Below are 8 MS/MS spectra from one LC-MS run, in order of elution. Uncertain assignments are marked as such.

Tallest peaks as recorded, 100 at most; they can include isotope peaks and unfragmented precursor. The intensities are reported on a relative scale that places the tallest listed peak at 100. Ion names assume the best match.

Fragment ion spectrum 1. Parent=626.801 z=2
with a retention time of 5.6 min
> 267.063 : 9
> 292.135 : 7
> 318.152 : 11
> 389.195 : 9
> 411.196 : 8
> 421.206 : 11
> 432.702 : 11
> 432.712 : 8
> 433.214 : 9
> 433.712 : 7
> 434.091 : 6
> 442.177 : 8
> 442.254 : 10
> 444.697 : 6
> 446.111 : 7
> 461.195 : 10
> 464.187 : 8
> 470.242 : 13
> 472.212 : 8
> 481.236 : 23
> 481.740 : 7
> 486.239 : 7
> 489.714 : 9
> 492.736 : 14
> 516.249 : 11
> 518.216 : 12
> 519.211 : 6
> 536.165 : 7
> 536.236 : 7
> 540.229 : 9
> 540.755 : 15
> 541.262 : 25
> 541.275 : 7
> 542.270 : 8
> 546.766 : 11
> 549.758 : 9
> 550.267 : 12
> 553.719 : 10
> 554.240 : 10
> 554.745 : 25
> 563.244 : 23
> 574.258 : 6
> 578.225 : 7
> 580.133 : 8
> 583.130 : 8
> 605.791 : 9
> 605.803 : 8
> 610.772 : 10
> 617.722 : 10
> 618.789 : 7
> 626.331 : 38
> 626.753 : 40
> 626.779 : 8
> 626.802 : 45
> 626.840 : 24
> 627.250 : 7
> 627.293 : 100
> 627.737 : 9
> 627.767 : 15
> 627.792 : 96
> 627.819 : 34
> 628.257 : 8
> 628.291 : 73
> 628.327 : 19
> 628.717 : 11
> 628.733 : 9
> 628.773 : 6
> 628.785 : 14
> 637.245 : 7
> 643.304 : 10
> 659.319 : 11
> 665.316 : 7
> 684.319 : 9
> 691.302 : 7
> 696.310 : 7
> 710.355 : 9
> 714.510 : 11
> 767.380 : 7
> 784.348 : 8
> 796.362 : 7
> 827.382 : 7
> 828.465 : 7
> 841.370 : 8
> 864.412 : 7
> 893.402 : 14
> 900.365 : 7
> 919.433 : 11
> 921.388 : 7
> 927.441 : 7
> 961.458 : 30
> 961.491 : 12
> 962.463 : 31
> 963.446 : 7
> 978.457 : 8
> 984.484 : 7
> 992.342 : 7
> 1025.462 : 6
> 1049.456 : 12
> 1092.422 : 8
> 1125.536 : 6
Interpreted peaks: y5 = 541.275 | y8 = 864.412 | y8^2 = 432.712 | y9 = 961.458 | y9^2 = 481.236 | y10^2 = 549.758 | b3 = 292.135 | b4 = 389.195 | b5 = 486.239 | b10 = 963.446 | y10-H2O^2 = 540.755 | y10-NH3^2 = 541.262 | parent^2 = 626.802 | y8^2 iso1 = 433.214 | y8^2 iso2 = 433.712 | y9^2 iso1 = 481.740 | y9 iso1 = 962.463
Rank 1: PGHPPPEPGPDR
Match probability: 0.30

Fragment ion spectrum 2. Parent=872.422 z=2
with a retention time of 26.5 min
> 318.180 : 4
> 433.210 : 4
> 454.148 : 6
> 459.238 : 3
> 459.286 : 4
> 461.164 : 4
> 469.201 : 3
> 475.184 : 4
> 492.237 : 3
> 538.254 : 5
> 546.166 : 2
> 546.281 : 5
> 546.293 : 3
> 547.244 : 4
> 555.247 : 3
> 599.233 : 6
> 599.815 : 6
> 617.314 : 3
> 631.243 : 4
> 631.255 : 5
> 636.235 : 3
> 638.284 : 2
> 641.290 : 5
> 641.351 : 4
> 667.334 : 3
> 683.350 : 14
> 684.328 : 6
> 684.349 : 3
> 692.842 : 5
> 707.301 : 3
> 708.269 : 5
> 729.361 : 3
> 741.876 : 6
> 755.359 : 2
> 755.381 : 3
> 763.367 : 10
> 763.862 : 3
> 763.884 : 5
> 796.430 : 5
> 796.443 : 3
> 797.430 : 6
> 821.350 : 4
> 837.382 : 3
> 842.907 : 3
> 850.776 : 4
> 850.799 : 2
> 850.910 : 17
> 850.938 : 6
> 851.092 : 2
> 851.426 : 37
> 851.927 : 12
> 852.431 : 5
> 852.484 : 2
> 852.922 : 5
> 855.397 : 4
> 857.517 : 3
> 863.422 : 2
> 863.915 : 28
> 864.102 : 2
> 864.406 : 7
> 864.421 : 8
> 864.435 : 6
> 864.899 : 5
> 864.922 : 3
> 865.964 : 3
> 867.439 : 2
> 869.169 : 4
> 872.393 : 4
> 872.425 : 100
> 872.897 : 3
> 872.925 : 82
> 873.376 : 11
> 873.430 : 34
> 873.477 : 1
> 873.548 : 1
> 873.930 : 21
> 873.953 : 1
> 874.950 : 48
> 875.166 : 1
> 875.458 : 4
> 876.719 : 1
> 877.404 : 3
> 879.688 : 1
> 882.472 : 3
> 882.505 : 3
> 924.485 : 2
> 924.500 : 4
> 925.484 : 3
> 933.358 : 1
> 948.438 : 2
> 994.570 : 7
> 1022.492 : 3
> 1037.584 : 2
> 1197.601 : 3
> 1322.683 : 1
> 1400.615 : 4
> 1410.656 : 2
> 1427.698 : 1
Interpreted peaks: y4 = 546.293 | y5 = 683.350 | y6 = 796.443 | y7 = 924.500 | y8 = 1037.584 | y9 = 1197.601 | y12^2 = 763.367 | b3 = 318.180 | b4 = 433.210 | b5 = 547.244 | b8 = 948.438 | parent-H2O^2 = 863.422 | parent-NH3^2 = 863.915 | parent^2 = 872.425 | y5 iso1 = 684.349 | y12^2 iso1 = 763.862 | parent-NH3^2 iso1 = 864.421 | parent-NH3^2 iso2 = 864.922 | parent^2 iso1 = 872.925 | parent^2 iso2 = 873.430 | parent^2 iso3 = 873.930
Rank 1: AFVDNC(+57.02)LQLHEAK(+43.01)R
Match probability: 0.70

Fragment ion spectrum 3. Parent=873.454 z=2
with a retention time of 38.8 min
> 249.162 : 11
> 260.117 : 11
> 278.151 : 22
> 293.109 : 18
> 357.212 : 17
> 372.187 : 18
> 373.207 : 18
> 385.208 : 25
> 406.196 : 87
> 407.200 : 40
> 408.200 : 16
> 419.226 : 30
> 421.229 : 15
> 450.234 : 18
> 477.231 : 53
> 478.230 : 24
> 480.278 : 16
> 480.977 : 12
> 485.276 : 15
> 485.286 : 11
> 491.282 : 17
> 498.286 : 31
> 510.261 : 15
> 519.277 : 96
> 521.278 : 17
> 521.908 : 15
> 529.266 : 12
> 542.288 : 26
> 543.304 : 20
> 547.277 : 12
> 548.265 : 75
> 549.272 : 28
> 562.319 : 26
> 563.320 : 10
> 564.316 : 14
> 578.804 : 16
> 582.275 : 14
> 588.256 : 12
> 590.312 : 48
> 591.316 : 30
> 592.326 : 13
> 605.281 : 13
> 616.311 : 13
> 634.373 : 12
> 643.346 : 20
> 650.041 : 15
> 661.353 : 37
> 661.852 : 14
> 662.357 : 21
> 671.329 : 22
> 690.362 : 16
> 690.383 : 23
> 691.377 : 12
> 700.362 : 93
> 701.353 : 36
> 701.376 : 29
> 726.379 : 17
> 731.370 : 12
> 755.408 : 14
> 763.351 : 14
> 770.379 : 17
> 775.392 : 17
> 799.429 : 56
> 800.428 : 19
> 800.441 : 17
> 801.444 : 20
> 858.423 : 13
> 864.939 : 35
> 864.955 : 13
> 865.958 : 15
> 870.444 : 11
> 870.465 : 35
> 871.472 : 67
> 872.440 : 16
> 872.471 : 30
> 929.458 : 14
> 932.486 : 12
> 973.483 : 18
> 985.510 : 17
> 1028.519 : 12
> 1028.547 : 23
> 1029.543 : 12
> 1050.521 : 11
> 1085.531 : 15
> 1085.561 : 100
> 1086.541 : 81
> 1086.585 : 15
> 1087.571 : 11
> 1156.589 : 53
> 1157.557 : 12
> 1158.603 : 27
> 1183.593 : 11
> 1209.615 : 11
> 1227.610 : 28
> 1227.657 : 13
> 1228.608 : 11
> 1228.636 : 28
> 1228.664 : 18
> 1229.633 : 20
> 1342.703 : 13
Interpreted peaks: y4 = 485.286 | y6 = 643.346 | y7 = 700.362 | y8 = 799.429 | y9 = 870.465 | y11 = 1028.547 | y12 = 1085.561 | y13 = 1156.589 | y13^2 = 578.804 | y14 = 1227.657 | b3 = 406.196 | b4 = 519.277 | b5 = 590.312 | b6 = 661.353 | b8 = 775.392 | y14-H2O = 1209.615 | y16-H2O^2 = 726.379 | b9-H2O = 858.423 | b10-H2O = 929.458 | b11-H2O = 1028.519 | a2 = 249.162 | a4 = 491.282 | a5 = 562.319 | parent-NH3^2 = 864.955 | internal ELAA = 385.208 | internal YELA = 477.231 | b3 iso1 = 407.200 | b3 iso2 = 408.200 | internal YELA iso1 = 478.230 | a5 iso1 = 563.320 | b5 iso1 = 591.316 | b6 iso1 = 662.357 | y8 iso1 = 800.428 | y11 iso1 = 1029.543 | y14 iso1 = 1228.664
Rank 1: IYELAAGGTAVGTGLNT(-18.01)R
Match probability: 0.65
Could also be: IYELAAGGTAVGT(-18.01)GLNTR, 0.20

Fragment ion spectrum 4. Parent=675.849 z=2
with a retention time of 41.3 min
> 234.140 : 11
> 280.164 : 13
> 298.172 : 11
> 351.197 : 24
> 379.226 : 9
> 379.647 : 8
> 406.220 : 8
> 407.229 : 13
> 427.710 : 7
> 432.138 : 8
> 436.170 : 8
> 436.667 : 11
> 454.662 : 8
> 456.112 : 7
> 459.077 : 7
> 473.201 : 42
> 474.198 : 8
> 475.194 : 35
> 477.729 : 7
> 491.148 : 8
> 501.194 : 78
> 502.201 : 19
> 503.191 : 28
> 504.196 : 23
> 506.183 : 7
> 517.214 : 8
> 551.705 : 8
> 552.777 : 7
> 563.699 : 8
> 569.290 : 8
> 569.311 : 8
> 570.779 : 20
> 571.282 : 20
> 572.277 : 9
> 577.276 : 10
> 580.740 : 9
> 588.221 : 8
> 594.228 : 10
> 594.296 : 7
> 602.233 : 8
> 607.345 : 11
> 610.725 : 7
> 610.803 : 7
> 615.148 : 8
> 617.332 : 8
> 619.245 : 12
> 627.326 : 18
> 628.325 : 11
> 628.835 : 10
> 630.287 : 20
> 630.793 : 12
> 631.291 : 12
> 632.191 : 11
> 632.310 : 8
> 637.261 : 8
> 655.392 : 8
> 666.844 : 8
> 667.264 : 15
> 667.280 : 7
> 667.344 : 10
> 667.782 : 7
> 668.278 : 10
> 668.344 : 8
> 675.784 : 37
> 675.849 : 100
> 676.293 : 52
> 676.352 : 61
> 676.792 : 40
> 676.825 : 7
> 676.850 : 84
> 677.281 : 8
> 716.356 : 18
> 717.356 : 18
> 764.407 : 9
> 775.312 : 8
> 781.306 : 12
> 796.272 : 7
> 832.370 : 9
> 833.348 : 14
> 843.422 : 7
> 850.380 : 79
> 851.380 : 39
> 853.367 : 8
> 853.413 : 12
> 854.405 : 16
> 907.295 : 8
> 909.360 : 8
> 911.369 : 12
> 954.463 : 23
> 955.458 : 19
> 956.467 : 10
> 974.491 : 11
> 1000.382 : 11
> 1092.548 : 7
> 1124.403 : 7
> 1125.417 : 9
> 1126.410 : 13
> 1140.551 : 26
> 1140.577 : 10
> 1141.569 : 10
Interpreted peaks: y5 = 569.290 | y6 = 716.356 | y7 = 853.413 | y8 = 954.463 | y8^2 = 477.729 | y10 = 1140.551 | y10^2 = 570.779 | y11^2 = 627.326 | b3 = 298.172 | b3-H2O = 280.164 | b4-H2O = 379.226 | b6-H2O = 617.332 | b7-H2O = 764.407 | parent-H2O^2 = 666.844 | parent-NH3^2 = 667.344 | parent^2 = 675.849 | y10^2 iso1 = 571.282 | parent^2 iso1 = 676.352 | parent^2 iso2 = 676.850 | y8 iso1 = 955.458 | y8 iso2 = 956.467
Rank 1: PLSVTHFYSATK
Match probability: 0.90

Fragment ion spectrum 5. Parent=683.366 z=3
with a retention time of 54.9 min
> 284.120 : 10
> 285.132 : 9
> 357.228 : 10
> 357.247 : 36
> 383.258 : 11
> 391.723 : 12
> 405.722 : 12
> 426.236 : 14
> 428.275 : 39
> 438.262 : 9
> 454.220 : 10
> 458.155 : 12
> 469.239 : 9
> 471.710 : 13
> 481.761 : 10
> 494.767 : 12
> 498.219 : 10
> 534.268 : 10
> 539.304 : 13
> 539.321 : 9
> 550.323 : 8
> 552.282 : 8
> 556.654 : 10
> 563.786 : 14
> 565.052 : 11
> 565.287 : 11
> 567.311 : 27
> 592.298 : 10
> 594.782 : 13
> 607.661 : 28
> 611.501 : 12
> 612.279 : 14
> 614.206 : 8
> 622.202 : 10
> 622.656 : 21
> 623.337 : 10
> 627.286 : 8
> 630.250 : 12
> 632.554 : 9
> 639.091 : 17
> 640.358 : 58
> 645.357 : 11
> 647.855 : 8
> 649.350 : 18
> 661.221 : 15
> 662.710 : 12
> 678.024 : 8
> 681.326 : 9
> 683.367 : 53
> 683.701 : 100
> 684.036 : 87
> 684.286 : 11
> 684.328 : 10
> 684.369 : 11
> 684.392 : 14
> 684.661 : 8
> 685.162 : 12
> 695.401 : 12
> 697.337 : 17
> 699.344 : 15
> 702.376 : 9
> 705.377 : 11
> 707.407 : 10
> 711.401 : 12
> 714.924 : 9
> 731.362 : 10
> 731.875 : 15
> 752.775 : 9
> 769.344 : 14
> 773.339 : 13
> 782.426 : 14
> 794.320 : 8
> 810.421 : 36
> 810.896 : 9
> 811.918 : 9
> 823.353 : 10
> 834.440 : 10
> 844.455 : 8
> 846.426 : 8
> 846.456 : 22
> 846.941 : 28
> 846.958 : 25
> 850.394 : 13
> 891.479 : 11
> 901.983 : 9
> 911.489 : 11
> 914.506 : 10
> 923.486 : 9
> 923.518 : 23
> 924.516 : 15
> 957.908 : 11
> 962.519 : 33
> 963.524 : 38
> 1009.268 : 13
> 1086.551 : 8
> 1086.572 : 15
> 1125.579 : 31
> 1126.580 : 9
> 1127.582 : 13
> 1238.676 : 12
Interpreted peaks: y3 = 357.247 | y4 = 428.275 | y6 = 640.358 | y7 = 711.401 | y9 = 891.479 | y10 = 962.519 | y10^2 = 481.761 | y11 = 1125.579 | y12 = 1238.676 | y16^2 = 846.456 | b6 = 697.337 | b7 = 810.421 | b7^2 = 405.722 | b8 = 923.518 | b9 = 1086.572 | b15^2 = 810.896 | b16^2 = 846.426 | y6-NH3 = 623.337 | y17-NH3^2 = 901.983 | b5-H2O = 565.287 | parent^3 = 683.367 | internal APD = 284.120 | internal KPEN = 469.239 | internal PENLL = 567.311 | parent^3 iso1 = 683.701 | parent^3 iso2 = 684.036 | parent^3 iso3 = 684.369 | y16^2 iso1 = 846.958 | b8 iso1 = 924.516 | y10 iso1 = 963.524 | y11 iso1 = 1126.580
Rank 1: DLKPENLLYAT(-18.01)PAPDAPLK
Match probability: 0.40

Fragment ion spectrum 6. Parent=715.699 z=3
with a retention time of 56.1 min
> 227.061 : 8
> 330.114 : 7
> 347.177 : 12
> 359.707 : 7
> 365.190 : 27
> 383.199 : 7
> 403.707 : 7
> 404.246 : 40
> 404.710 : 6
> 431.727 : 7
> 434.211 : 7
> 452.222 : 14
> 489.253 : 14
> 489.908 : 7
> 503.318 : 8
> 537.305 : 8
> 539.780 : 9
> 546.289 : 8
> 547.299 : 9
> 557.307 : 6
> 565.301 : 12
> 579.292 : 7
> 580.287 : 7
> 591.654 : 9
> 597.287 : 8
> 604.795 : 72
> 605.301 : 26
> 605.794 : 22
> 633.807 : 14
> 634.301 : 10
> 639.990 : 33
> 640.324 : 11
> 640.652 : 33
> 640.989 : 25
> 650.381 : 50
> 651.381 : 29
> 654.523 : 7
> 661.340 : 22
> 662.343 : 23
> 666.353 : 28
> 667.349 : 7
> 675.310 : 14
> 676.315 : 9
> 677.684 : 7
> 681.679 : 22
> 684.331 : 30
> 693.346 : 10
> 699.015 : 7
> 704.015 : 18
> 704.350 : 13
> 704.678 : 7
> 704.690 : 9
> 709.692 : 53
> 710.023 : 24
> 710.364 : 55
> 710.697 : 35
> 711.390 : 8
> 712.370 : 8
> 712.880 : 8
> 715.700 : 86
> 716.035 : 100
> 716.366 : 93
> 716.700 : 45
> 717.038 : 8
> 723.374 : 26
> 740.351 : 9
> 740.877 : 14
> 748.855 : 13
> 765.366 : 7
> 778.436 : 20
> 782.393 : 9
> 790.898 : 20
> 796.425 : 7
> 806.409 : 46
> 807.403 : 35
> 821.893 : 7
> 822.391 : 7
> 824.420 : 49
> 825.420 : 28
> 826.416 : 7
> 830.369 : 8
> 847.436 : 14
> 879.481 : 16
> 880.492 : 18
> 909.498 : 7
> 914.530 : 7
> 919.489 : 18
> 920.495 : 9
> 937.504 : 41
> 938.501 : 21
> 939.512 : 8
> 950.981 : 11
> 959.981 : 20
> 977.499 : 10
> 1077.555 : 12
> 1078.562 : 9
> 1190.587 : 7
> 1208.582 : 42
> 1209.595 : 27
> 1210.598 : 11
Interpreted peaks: y4 = 404.246 | y5 = 503.318 | y6 = 650.381 | y7 = 778.436 | y8 = 879.481 | y10 = 1077.555 | y11 = 1208.582 | y11^2 = 604.795 | y12^2 = 661.340 | y15^2 = 790.898 | y16^2 = 847.436 | y18^3 = 639.990 | y19^3 = 677.684 | b3 = 365.190 | b4 = 452.222 | b5 = 565.301 | b6 = 666.353 | b7 = 723.374 | b8 = 824.420 | b9 = 937.504 | b12^2 = 633.807 | b13^2 = 684.331 | b15^2 = 821.893 | y9-NH3 = 977.499 | y9-NH3^2 = 489.253 | y11-H2O = 1190.587 | y15-NH3^2 = 782.393 | y18-NH3^2 = 950.981 | b3-H2O = 347.177 | b4-H2O = 434.211 | b5-H2O = 547.299 | b8-H2O = 806.409 | b8-H2O^2 = 403.707 | b9-H2O = 919.489 | a8 = 796.425 | parent-H2O^3 = 709.692 | parent^3 = 715.700 | y11^2 iso1 = 605.301 | y18^3 iso1 = 640.324 | y6 iso1 = 651.381 | parent-H2O^3 iso1 = 710.023 | parent-H2O^3 iso2 = 710.364 | parent-H2O^3 iso3 = 710.697 | parent^3 iso1 = 716.035 | parent^3 iso2 = 716.366 | parent^3 iso3 = 716.700 | b15^2 iso1 = 822.391 | b8 iso1 = 825.420 | b8 iso2 = 826.416 | y8 iso1 = 880.492 | b9-H2O iso1 = 920.495 | b9 iso1 = 938.501 | b9 iso2 = 939.512 | y10 iso1 = 1078.562 | y11 iso1 = 1209.595 | y11 iso2 = 1210.598
Rank 1: NLHSITGTLMT(-18.01)DTQFVSAVK
Match probability: 0.60
Could also be: NLHSITGTLMTD(-18.01)TQFVSAVK, 0.30

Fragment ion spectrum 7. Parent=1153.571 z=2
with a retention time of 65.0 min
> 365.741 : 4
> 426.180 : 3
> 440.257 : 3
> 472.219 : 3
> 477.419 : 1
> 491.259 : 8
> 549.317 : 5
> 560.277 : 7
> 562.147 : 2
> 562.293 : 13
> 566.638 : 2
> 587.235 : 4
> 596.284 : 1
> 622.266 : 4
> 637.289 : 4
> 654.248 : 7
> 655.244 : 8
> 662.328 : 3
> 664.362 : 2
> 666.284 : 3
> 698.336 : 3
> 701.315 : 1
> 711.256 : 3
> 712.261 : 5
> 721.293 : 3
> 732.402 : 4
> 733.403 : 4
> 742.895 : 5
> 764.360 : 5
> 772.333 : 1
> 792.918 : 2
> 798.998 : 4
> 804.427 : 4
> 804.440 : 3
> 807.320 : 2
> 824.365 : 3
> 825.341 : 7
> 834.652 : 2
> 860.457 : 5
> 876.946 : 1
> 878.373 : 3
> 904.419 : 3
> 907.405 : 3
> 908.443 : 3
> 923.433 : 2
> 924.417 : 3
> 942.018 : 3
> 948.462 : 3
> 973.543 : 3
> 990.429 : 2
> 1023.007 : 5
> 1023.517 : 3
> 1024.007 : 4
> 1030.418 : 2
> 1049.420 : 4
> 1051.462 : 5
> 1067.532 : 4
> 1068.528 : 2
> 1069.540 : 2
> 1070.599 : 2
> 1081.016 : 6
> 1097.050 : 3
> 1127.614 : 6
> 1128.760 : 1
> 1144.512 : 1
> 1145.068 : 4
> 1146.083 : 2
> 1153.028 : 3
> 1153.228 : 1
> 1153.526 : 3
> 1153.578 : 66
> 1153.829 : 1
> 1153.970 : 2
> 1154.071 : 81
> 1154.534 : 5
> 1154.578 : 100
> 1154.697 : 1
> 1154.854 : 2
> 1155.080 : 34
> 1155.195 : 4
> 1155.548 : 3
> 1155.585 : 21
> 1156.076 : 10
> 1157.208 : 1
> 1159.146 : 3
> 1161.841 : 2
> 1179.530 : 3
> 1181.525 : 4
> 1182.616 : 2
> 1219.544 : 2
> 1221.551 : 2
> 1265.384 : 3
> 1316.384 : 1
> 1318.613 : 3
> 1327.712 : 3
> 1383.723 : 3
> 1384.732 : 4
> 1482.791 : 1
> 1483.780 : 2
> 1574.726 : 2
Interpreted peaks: y4 = 491.259 | y5 = 562.293 | y7 = 732.402 | y9 = 860.457 | y10 = 973.543 | y11 = 1070.599 | y12 = 1127.614 | y15 = 1383.723 | y16 = 1482.791 | y22^2 = 1023.007 | b6 = 654.248 | b7 = 711.256 | b9 = 923.433 | b11 = 1051.462 | b12 = 1179.530 | b17 = 1574.726 | b8-NH3 = 807.320 | b13-NH3 = 1219.544 | parent-NH3^2 = 1145.068 | parent^2 = 1153.578 | y22^2 iso1 = 1023.517 | parent^2 iso1 = 1154.071 | parent^2 iso2 = 1154.578 | parent^2 iso3 = 1155.080 | y15 iso1 = 1384.732
Rank 1: NFYGGN(+0.98)GIVGAQGPLGAGIALAC(+57.02)K
Match probability: 0.90

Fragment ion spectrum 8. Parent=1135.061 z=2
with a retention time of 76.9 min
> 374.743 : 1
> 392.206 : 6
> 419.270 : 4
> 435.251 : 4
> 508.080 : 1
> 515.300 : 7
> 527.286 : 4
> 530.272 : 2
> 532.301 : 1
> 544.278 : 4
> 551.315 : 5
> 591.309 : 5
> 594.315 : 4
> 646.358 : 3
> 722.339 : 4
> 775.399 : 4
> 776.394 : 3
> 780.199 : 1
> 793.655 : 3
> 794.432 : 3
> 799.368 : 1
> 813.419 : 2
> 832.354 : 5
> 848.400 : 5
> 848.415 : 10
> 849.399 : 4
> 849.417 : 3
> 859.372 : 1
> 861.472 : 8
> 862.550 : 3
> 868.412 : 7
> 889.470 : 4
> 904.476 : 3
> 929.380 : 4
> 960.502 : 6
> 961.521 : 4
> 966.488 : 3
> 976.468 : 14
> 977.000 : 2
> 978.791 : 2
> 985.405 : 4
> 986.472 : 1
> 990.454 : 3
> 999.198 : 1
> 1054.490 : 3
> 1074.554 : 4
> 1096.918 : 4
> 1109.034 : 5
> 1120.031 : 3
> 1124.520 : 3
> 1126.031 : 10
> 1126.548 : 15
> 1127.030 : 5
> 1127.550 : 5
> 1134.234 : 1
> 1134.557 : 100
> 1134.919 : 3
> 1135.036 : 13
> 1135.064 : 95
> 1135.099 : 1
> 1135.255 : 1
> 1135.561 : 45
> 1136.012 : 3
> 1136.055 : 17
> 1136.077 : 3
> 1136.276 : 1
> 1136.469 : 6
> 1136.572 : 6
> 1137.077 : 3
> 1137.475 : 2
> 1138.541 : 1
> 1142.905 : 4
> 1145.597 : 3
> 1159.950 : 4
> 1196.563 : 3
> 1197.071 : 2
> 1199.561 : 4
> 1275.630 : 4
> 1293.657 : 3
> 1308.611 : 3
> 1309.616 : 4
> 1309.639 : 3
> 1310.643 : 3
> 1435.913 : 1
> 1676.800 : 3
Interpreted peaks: y4 = 392.206 | y6 = 591.309 | y8 = 848.415 | y9 = 976.468 | y12 = 1308.611 | b8 = 889.470 | b9 = 960.502 | b10 = 1074.554 | b11 = 1145.597 | y18-NH3^2 = 966.488 | b12-NH3 = 1275.630 | a8 = 861.472 | parent-NH3^2 = 1126.031 | parent^2 = 1134.557 | y8 iso1 = 849.417 | parent^2 iso1 = 1135.064 | parent^2 iso2 = 1135.561 | parent^2 iso3 = 1136.055 | y12 iso1 = 1309.616
Rank 1: FTALVQ(+0.98)DLANAFQQEAQTSGK via the M+1 peak
Match probability: 0.25
Could also be: FTALVQDLANAFQQEAQTSGK via the M+2 peak, 0.15

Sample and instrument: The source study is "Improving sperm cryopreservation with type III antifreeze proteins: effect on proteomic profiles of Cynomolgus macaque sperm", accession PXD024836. Sample details: organism: Macaca fascicularis; material: sperm. Enzyme: trypsin. Mass spectrometer used: timsTOF Pro.